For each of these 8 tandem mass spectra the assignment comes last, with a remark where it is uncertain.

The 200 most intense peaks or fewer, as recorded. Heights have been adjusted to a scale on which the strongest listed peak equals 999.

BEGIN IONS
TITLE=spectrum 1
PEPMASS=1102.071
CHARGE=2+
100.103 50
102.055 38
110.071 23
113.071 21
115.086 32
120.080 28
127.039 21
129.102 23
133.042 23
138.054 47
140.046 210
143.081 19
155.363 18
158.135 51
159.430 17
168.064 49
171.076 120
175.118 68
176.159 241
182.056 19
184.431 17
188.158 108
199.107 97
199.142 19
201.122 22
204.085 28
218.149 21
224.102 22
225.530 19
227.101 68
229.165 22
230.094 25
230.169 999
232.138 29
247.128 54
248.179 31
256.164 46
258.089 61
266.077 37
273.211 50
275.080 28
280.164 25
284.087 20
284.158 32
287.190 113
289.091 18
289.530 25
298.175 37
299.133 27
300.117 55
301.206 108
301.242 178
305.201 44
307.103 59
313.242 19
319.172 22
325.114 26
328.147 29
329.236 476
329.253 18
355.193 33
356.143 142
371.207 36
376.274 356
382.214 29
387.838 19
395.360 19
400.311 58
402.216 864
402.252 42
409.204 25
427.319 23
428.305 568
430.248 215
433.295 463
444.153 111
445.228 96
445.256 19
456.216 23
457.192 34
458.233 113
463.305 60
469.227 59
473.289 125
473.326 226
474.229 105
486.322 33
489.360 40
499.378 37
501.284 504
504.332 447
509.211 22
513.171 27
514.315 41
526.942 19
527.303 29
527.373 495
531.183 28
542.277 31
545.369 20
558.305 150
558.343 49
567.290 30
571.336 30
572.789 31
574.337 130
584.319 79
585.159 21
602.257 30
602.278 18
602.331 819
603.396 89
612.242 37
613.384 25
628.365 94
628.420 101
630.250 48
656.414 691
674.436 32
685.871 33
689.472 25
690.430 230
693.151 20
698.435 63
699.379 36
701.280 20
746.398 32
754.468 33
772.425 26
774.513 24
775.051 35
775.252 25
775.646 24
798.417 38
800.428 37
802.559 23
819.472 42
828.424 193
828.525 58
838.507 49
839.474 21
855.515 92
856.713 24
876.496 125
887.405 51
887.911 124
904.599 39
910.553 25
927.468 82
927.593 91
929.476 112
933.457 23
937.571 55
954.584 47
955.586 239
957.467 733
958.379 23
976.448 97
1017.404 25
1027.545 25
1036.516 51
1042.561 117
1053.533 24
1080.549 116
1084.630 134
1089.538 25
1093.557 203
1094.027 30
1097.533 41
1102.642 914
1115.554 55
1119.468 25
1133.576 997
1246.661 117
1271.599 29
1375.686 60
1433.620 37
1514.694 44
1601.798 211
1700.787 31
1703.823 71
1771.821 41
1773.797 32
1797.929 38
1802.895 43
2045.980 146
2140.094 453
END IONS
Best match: [+229.1629]-GDVTPEEIPC[+57.0215]GESVAGK[+229.1629], 0.99
Explained peaks: Imm-E = 102.055 | Imm-C(cam) = 133.042 | int(TP) = 199.107 | int(VT) = 201.122 | int(PE) = 227.101 | int(PC[+57.0215]-28) = 230.094 | tag ion = 230.169 | int(PC[+57.0215]) = 258.089 | int(VTP-18) = 280.164 | b1 = 287.190 | int(VTP) = 298.175 | int(TPE) = 328.147 | int(PEE) = 356.143 | y1 = 376.274 | b2 = 402.216 | y2 = 433.295 | int(PC[+57.0215]GE) = 444.153 | int(TPEE) = 457.192 | int(PEEI) = 469.227 | a3 = 473.289 | y3-18 = 486.322 | b3 = 501.284 | y3 = 504.332 | int(PC[+57.0215]GES) = 531.183 | y9^2+ = 567.290 | a4 = 574.337 | b4-18 = 584.319 | b4 = 602.331 | y4 = 603.396 | int(PC[+57.0215]GESV) = 630.250 | y5 = 690.430 | b5 = 699.379 | a6 = 800.428 | y6 = 819.472 | b6 = 828.424 | y7 = 876.496 | a7 = 929.476 | b7 = 957.467 | y8 = 1036.516 | p-17^2+ = 1093.557 | y9 = 1133.576 | y10 = 1246.661 | y13 = 1601.798

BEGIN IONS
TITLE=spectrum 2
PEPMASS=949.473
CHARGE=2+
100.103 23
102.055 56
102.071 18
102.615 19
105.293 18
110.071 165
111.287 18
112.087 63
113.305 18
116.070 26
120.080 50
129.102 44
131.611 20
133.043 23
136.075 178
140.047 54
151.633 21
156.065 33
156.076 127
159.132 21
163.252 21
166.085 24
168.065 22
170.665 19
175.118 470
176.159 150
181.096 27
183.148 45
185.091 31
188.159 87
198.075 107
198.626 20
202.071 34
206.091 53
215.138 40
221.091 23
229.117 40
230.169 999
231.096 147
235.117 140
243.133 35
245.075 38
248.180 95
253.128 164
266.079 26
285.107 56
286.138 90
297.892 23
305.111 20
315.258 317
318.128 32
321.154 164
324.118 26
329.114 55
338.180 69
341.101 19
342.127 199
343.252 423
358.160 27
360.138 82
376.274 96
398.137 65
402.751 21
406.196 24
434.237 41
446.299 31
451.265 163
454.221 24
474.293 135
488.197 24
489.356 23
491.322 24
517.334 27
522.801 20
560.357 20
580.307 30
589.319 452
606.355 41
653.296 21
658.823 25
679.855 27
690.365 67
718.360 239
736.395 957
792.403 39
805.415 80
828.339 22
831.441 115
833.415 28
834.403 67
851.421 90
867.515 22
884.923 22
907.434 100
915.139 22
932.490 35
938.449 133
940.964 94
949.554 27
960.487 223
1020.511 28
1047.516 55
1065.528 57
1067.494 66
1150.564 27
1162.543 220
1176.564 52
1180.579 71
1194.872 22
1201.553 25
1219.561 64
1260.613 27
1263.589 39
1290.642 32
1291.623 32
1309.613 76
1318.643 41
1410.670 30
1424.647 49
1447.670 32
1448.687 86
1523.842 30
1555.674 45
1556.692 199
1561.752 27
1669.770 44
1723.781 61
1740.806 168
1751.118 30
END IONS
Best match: [+229.1629]-IMDELESN[+0.9840]GVEIYR, 0.99
Explained peaks: Imm-E = 102.055 | Imm-R-17 = 112.087 | Imm-Y = 136.075 | y1 = 175.118 | int(EL-28) = 215.138 | int(VE) = 229.117 | tag ion = 230.169 | int(EL) = 243.133 | int(DE) = 245.075 | int(GVE) = 286.138 | a1 = 315.258 | y2-17 = 321.154 | y2 = 338.180 | b1 = 343.252 | int(DEL) = 358.160 | int(EIY) = 406.196 | y3-17 = 434.237 | a2 = 446.299 | y3 = 451.265 | b2 = 474.293 | y4 = 580.307 | b3 = 589.319 | a4 = 690.365 | b4 = 718.360 | y6 = 736.395 | b5 = 831.441 | y7-18 = 833.415 | y7 = 851.421 | a6 = 932.490 | y8 = 938.449 | p-17^2+ = 940.964 | b6 = 960.487 | b7 = 1047.516 | y9 = 1067.494 | b8 = 1162.543 | y10 = 1180.579 | b9-18 = 1201.553 | b9 = 1219.561 | a10 = 1290.642 | y11 = 1309.613 | b10 = 1318.643 | y12 = 1424.647 | b11 = 1447.670 | y13 = 1555.674

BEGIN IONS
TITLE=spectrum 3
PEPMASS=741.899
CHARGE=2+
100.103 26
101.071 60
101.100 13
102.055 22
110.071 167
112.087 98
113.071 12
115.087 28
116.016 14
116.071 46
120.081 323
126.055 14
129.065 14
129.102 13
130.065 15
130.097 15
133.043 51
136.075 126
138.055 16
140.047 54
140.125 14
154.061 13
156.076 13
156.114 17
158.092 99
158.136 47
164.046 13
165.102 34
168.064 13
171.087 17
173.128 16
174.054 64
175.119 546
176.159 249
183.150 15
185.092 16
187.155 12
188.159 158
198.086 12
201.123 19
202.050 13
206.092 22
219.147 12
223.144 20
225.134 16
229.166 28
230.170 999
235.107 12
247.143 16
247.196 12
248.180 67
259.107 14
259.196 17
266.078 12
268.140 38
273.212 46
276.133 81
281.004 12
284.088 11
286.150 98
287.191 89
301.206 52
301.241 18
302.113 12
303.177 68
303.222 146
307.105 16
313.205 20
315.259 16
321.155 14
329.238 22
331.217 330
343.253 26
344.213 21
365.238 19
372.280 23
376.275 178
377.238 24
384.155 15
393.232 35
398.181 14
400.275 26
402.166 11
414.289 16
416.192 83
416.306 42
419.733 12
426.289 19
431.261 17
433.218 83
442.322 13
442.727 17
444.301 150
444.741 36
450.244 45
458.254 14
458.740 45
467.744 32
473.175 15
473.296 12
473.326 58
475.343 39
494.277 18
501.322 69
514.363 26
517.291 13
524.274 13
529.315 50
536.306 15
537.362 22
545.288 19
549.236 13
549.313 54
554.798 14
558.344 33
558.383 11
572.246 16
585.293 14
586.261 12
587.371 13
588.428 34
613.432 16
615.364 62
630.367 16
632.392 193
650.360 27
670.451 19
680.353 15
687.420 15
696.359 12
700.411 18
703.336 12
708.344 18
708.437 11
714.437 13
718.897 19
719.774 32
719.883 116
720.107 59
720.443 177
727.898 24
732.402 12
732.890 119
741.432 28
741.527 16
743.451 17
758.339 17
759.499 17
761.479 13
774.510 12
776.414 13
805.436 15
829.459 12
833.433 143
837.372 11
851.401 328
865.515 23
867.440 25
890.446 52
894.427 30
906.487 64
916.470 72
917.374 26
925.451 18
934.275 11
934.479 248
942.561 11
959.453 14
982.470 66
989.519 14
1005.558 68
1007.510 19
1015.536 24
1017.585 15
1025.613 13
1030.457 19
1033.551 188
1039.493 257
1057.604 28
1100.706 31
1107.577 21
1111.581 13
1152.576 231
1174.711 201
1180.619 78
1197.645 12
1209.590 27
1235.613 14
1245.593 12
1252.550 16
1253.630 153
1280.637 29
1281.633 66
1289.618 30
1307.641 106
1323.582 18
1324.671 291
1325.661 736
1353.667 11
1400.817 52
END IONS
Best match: [+229.1629]-TLGGGW[+31.9898]TVFQR, 0.90
Explained peaks: Imm-Q = 101.071 | Imm-R-17 = 112.087 | Imm-F = 120.081 | y1-17 = 158.092 | y1 = 175.119 | tag ion = 230.170 | y2-17 = 286.150 | y2 = 303.177 | a1 = 303.222 | b1 = 331.217 | a2 = 416.306 | b2-18 = 426.289 | y3-17 = 433.218 | b2 = 444.301 | y3 = 450.244 | a3 = 473.326 | b3 = 501.322 | y4 = 549.313 | b4 = 558.344 | a5 = 587.371 | b5 = 615.364 | y5 = 650.360 | p-18^2+ = 732.890 | a6 = 805.436 | b6 = 833.433 | y6-17 = 851.401 | a7 = 906.487 | b7-18 = 916.470 | y7 = 925.451 | b7 = 934.479 | y8 = 982.470 | a8 = 1005.558 | b8-18 = 1015.536 | b8 = 1033.551 | y9 = 1039.493 | y10 = 1152.576 | b9 = 1180.619

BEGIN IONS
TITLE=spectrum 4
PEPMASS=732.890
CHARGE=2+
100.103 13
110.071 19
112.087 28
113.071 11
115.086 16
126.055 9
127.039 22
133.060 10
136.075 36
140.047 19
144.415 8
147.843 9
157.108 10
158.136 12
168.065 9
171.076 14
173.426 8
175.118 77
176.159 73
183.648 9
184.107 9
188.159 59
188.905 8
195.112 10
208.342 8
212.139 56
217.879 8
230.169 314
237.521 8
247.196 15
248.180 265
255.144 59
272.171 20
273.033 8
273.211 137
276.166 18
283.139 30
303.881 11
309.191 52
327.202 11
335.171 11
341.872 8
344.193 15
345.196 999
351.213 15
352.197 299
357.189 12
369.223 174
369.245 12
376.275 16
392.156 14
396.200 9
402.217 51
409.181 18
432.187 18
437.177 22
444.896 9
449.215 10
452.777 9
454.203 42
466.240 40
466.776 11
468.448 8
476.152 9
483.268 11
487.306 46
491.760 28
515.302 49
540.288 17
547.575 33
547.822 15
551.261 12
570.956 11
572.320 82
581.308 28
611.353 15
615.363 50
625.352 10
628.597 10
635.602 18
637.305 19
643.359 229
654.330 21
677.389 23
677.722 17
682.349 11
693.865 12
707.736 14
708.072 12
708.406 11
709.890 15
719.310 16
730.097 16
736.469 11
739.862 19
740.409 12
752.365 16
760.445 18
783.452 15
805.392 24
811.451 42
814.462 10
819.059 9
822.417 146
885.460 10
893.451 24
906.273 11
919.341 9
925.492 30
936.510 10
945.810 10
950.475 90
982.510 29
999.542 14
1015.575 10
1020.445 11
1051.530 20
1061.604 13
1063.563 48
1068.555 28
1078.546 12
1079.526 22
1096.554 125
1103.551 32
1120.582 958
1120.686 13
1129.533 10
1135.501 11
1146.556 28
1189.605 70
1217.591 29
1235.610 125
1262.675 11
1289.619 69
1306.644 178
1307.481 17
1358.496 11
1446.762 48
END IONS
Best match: [+229.1629]-N[+0.9840]GIGAPANGNPPR, 0.99
Explained peaks: Imm-R-17 = 112.087 | y1-18 = 157.108 | y1 = 175.118 | int(PP) = 195.112 | tag ion = 230.169 | y2-17 = 255.144 | y2 = 272.171 | int(PAN) = 283.139 | b1 = 345.196 | y3-18 = 351.213 | y3-17 = 352.197 | y3 = 369.223 | b2 = 402.217 | int(PANGN) = 454.203 | y4-17 = 466.240 | y4 = 483.268 | a3 = 487.306 | b3 = 515.302 | y5 = 540.288 | b4 = 572.320 | a5 = 615.363 | b5-18 = 625.352 | y6-17 = 637.305 | b5 = 643.359 | y6 = 654.330 | b6 = 740.409 | a7 = 783.452 | y8-17 = 805.392 | b7 = 811.451 | y8 = 822.417 | y9 = 893.451 | b8 = 925.492 | y10 = 950.475 | b9 = 982.510 | y11 = 1063.563 | a10 = 1068.555 | b10-18 = 1078.546 | b10-17 = 1079.526 | b10 = 1096.554 | y12-17 = 1103.551 | y12 = 1120.582

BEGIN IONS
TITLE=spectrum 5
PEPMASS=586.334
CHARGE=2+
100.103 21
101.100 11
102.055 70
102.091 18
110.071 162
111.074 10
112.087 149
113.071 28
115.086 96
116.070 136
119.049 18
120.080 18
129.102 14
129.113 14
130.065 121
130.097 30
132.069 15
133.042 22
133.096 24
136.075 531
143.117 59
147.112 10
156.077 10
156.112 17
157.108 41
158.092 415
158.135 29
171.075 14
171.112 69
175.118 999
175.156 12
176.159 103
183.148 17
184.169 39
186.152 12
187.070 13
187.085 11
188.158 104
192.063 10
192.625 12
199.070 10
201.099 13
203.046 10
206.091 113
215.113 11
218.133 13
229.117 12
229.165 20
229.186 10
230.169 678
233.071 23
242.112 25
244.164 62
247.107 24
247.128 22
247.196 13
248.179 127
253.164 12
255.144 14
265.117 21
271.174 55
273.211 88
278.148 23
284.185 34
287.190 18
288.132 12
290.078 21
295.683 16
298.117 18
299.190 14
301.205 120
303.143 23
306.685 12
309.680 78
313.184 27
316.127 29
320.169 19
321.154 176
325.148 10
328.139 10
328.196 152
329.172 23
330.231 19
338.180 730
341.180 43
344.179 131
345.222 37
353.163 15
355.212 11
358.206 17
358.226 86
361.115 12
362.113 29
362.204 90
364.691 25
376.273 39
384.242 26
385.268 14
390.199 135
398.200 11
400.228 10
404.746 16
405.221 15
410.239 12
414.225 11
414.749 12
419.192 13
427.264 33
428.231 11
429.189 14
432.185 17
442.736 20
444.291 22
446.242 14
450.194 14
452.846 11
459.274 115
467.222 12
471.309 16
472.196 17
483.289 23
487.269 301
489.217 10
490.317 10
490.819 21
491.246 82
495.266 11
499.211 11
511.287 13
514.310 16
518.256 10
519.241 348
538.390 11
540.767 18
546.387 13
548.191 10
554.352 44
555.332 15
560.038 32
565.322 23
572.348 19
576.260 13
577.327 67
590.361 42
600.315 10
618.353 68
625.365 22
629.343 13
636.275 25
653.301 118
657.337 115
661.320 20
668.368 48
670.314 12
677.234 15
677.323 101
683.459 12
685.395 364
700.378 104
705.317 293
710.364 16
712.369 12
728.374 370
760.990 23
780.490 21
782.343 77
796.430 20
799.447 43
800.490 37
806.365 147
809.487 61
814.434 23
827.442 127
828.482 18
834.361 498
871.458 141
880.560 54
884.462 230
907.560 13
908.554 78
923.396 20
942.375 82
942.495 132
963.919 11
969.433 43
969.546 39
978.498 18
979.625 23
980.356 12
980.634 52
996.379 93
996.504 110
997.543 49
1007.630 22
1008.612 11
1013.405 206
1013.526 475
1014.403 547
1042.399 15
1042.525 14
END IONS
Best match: [+229.1629]-AGEP[+15.9949]GAVGLR, 0.75
Explained peaks: Imm-E = 102.055 | Imm-R-17 = 112.087 | Imm-R = 129.113 | y1-18 = 157.108 | y1-17 = 158.092 | y1 = 175.118 | tag ion = 230.169 | int(P[+15.9949]GA) = 242.112 | y2-17 = 271.174 | a1 = 273.211 | b1 = 301.205 | y3-17 = 328.196 | a2 = 330.231 | int(P[+15.9949]GAV) = 341.180 | y3 = 345.222 | b2 = 358.226 | int(P[+15.9949]GAVG) = 398.200 | y4-17 = 427.264 | y4 = 444.291 | a3 = 459.274 | b3 = 487.269 | int(P[+15.9949]GAVGL) = 511.287 | y6 = 572.348 | p-18^2+ = 577.327 | b4 = 600.315 | a5 = 629.343 | b5 = 657.337 | y7-17 = 668.368 | y7 = 685.395 | a6 = 700.378 | b6-18 = 710.364 | b6 = 728.374 | y8-18 = 796.430 | a7 = 799.447 | y8 = 814.434 | b7 = 827.442 | y9 = 871.458 | b8 = 884.462 | a9 = 969.546 | b9 = 997.543

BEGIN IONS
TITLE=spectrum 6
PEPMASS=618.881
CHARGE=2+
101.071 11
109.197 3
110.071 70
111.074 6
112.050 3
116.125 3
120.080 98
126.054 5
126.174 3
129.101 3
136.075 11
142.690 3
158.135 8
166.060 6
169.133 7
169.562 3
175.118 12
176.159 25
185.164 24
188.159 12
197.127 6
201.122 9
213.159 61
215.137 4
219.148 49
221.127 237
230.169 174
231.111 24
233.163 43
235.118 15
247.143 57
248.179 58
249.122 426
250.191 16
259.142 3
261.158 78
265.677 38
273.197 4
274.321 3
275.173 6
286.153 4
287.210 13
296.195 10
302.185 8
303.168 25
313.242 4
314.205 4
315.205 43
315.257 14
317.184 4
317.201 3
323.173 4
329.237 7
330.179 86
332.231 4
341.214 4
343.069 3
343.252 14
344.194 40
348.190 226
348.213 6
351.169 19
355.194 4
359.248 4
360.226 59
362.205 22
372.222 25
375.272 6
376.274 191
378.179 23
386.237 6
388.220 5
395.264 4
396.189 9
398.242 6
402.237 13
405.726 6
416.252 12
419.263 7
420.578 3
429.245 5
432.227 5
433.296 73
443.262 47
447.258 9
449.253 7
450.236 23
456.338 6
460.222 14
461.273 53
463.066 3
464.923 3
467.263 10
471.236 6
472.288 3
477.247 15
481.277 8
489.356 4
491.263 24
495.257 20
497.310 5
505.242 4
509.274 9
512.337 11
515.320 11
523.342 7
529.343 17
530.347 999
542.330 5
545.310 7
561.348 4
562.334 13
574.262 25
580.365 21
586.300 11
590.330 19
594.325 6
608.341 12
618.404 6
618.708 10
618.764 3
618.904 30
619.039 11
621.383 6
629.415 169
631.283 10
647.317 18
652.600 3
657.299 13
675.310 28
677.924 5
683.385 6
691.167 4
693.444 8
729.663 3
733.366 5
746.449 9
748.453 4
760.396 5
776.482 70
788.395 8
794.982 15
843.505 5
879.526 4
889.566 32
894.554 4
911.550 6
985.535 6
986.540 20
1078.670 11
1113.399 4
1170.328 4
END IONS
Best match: TFVLFVPGK[+229.1629], 0.99
Explained peaks: Imm-F = 120.080 | int(VP-28) = 169.133 | int(VL-28) = 185.164 | int(VP) = 197.127 | int(VL) = 213.159 | int(FV-28) = 219.148 | a2 = 221.127 | tag ion = 230.169 | b2-18 = 231.111 | int(LF-28) = 233.163 | int(FV) = 247.143 | b2 = 249.122 | int(LF) = 261.158 | b3-18 = 330.179 | int(FVP) = 344.194 | b3 = 348.190 | y1-17 = 359.248 | int(FVL) = 360.226 | y1 = 376.274 | y2 = 433.296 | b4-18 = 443.262 | b4 = 461.273 | y3-18 = 512.337 | y3 = 530.347 | b5-18 = 590.330 | b5 = 608.341 | y4 = 629.415 | y5 = 776.482 | y6 = 889.566

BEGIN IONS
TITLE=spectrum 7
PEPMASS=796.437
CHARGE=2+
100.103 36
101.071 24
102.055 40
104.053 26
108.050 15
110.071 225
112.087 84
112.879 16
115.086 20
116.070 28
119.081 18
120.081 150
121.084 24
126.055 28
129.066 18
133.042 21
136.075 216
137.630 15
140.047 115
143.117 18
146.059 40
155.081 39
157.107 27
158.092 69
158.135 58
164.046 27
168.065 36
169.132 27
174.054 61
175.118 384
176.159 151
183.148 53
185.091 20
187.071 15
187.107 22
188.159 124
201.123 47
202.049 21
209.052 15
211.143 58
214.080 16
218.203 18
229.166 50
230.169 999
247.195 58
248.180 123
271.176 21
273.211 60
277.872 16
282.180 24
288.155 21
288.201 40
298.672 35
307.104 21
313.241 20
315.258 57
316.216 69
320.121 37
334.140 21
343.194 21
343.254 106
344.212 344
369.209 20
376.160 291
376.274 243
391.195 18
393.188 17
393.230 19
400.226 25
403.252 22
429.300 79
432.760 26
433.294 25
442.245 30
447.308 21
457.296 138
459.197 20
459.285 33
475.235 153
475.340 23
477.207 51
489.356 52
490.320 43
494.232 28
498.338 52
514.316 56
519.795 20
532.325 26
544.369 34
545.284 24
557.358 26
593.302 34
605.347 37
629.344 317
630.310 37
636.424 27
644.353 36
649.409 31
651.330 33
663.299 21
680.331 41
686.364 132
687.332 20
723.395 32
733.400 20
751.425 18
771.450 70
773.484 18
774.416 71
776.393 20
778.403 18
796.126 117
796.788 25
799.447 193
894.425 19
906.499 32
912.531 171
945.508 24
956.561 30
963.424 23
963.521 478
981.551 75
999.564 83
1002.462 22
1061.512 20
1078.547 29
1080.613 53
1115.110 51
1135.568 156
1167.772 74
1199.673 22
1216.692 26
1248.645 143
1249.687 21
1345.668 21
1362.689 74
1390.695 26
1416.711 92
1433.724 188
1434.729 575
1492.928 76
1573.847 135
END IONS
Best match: [+229.1629]-NLGDGLLSVTW[+31.9898]R, 0.90
Explained peaks: Imm-R-17 = 112.087 | y1-18 = 157.107 | y1-17 = 158.092 | y1 = 175.118 | tag ion = 230.169 | int(SVT) = 288.155 | a1 = 316.216 | b1 = 344.212 | y2-17 = 376.160 | y2 = 393.188 | a2 = 429.300 | b2 = 457.296 | y3-17 = 477.207 | y3 = 494.232 | b3 = 514.316 | y4 = 593.302 | b4 = 629.344 | y5 = 680.331 | b5 = 686.364 | a6 = 771.450 | y6-17 = 776.393 | b6 = 799.447 | y7 = 906.499 | b7 = 912.531 | y8-18 = 945.508 | y8 = 963.521 | b8-18 = 981.551 | b8 = 999.564 | y9-17 = 1061.512 | y9 = 1078.547 | b9-18 = 1080.613 | y10 = 1135.568 | b10 = 1199.673 | y11 = 1248.645

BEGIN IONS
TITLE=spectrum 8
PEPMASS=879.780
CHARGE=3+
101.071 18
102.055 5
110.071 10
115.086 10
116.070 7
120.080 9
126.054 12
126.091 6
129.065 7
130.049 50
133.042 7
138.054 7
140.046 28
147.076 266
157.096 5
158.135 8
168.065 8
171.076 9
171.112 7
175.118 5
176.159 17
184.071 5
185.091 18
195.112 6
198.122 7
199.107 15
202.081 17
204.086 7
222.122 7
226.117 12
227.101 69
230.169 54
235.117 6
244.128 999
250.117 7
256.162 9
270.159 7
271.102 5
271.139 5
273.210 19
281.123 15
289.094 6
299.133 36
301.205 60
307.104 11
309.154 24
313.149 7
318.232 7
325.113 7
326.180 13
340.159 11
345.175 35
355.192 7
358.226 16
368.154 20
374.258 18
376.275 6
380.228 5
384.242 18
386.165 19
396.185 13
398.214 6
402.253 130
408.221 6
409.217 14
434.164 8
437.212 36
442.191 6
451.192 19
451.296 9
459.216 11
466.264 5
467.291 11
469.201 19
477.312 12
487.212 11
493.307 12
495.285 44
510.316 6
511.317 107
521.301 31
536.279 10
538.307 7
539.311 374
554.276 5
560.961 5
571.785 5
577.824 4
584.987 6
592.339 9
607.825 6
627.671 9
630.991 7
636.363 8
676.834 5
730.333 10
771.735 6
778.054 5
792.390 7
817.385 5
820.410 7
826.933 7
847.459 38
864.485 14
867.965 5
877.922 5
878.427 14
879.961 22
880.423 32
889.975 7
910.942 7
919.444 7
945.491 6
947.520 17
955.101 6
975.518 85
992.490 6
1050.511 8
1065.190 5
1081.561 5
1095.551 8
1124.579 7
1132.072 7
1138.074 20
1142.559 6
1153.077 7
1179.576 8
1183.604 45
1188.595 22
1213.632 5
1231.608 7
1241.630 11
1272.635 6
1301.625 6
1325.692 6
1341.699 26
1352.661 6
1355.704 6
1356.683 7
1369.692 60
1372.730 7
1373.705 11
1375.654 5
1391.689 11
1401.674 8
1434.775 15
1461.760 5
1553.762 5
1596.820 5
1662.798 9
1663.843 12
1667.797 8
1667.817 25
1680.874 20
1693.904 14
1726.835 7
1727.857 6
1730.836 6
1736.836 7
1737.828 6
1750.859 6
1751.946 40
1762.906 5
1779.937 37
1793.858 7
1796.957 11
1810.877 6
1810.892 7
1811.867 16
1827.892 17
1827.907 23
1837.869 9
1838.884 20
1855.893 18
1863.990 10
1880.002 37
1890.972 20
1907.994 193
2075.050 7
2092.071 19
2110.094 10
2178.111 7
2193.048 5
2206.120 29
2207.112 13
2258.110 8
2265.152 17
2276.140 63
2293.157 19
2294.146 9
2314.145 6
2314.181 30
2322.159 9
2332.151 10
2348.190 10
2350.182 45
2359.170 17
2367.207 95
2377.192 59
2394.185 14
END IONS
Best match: [+229.1629]-ATHPPNQPGSRPPNVQPSNSTPQ, 0.99
Explained peaks: Imm-Q = 101.071 | Imm-H = 110.071 | y1-18 = 129.065 | y1 = 147.076 | int(PS-28) = 157.096 | int(TP-28) = 171.112 | int(SN-18) = 184.071 | int(PS) = 185.091 | int(PP) = 195.112 | int(TP) = 199.107 | int(SN) = 202.081 | y2-18 = 226.117 | y2-17 = 227.101 | tag ion = 230.169 | int(HP) = 235.117 | y2 = 244.128 | b3^2+ = 270.159 | a1 = 273.210 | int(PSN-18) = 281.123 | int(PSN) = 299.133 | b1 = 301.205 | int(PPN) = 309.154 | int(QPS) = 313.149 | int(PNQ) = 340.159 | y3 = 345.175 | a2 = 374.258 | b2-18 = 384.242 | int(PSNS) = 386.165 | int(PGSR) = 398.214 | b2 = 402.253 | int(PPNV) = 408.221 | int(PPNQ) = 437.212 | int(PSNST) = 487.212 | a3 = 511.317 | b3-18 = 521.301 | int(PPNVQ) = 536.279 | b3 = 539.311 | b4 = 636.363 | y7 = 730.333 | b6 = 847.459 | b16-18^2+ = 945.491 | a7 = 947.520 | b7 = 975.518 | b20-18^2+ = 1138.074 | b21-18^2+ = 1188.595 | b11-17 = 1355.704 | b11 = 1372.730 | y16 = 1662.798 | b14-17 = 1663.843 | b14 = 1680.874 | a15 = 1751.946 | b15-17 = 1762.906 | b15 = 1779.937 | a16 = 1880.002 | b16-17 = 1890.972 | b16 = 1907.994 | b18-17 = 2075.050 | b18 = 2092.071 | b19 = 2206.120 | b19 isotope = 2207.112 | a20 = 2265.152 | b20-17 = 2276.140 | b20 = 2293.157 | b20 isotope = 2294.146 | b21-17 = 2377.192 | b21 = 2394.185

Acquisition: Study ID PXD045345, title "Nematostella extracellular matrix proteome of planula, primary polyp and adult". In terms of species, the sample is from Nematostella vectensis. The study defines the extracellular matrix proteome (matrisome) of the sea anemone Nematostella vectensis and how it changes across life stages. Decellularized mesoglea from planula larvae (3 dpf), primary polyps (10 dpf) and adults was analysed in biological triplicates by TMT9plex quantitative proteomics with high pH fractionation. enzyme=trypsin. Instrument of acquisition: Q Exactive.